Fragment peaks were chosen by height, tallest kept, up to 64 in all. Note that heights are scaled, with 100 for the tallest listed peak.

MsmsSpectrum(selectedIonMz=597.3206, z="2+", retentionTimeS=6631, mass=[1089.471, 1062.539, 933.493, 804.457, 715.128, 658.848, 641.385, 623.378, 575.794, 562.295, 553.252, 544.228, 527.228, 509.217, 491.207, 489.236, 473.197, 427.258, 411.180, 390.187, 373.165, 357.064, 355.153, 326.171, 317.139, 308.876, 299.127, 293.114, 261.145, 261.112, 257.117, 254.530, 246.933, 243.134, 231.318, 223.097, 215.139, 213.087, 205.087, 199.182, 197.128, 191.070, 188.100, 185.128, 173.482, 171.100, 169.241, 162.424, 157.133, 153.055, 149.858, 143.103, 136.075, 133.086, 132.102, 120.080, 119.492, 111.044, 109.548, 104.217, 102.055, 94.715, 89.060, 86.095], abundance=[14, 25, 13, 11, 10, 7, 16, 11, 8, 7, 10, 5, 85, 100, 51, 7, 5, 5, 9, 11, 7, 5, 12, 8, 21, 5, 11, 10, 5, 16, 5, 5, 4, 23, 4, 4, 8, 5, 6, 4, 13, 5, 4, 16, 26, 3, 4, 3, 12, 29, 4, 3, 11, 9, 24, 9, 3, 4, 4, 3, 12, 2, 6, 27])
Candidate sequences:
1. ALLETLYEEL (high, 99%)
Mods: none
Error: +3.3 ppm
Backbone bonds with an ion: 6 of 9
From protein: Rap1 GTPase-activating protein 1 (RAP1GAP, P47736)
Taxon: Homo sapiens
Interpreted peaks: y1 132.102; y2 261.145; y3 390.187; y4 553.252; b2 185.128; b4 427.258; b6 641.385; b7 804.457; b8 933.493; b9 1062.539; y2-H2O 243.134; b6-H2O 623.378; a2 157.133; immonium L/I 86.095; immonium E 102.055; immonium Y 136.075

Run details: The sample derives from Homo sapiens. Conditions of this sample: run type: fraction series; strain: SK-N-MC expressing HLA-A*02:01; material: cells; health: Ewing sarcoma; treatment: untreated; extract: HLA class I peptides (bb7.2 immunoprecipitation); fraction: 8. Was there a digestion step? No, the peptides were measured without protease treatment. Instrument = Orbitrap Fusion.